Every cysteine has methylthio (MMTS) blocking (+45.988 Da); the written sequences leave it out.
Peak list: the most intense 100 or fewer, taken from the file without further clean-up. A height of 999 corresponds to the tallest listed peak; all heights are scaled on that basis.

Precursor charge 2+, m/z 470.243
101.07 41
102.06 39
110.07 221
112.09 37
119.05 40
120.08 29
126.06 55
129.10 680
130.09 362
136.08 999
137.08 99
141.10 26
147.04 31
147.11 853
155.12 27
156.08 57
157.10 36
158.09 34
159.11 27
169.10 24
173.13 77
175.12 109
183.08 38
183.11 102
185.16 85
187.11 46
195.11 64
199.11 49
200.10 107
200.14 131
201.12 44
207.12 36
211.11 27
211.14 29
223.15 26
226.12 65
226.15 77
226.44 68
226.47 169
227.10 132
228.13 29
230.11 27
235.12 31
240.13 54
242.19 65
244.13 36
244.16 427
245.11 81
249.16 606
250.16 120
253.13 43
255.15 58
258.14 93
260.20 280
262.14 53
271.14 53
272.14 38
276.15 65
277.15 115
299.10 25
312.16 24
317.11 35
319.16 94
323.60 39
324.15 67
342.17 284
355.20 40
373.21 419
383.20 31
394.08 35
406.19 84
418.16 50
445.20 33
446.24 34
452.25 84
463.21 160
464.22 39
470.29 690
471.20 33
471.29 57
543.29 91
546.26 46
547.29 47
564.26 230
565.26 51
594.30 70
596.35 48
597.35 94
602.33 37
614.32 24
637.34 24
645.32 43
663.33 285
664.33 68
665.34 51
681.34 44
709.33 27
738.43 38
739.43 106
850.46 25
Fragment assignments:
- 147.11: y1
- 262.14: y2
- 319.16: y3
- 406.19: y4
- 463.21: y5
- 564.26: y6
- 663.33: y7
- 277.15: b2
- 129.10: y1-H2O
- 130.09: y1-NH3
- 244.13: y2-H2O
- 245.11: y2-NH3
- 445.20: y5-H2O
- 546.26: y6-H2O
- 645.32: y7-H2O
- 249.16: a2
- 173.13: internal VT-CO
- 183.11: internal VT-H2O
- 201.12: internal VT
- 240.13: internal VTG-H2O
- 258.14: internal VTG
- 317.11: internal GSGD
- 136.08: Imm-Y
- 137.08: Imm-Y isotope
- 250.16: a2 isotope
- 464.22: y5 isotope
- 565.26: y6 isotope
- 664.33: y7 isotope
- 665.34: y7 2nd isotope
Putative IDs:
1. YIVTGSGDK (prob. 99%)
Mods: none
Formula: C41H66N10O15
Explained intensity: 50%
Bonds covered: 7 of 8

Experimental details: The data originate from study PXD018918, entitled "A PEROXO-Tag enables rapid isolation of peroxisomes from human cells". The material is from Homo sapiens. The study introduces a peroxisome-targeted 3XHA epitope tag (PEROXO-Tag) and an anti-HA immunoprecipitation workflow for rapid isolation of peroxisomes from HEK293T cells, characterised by proteomics. The sample: strain: HEK293T; material: whole-cell lysate; extract: none (whole-cell digest); pool: Control-PEROXO and HA-PEROXO cells combined, high pH fractionated. Enzymatic digestion was performed using trypsin. The instrument used was Q Exactive HF-X.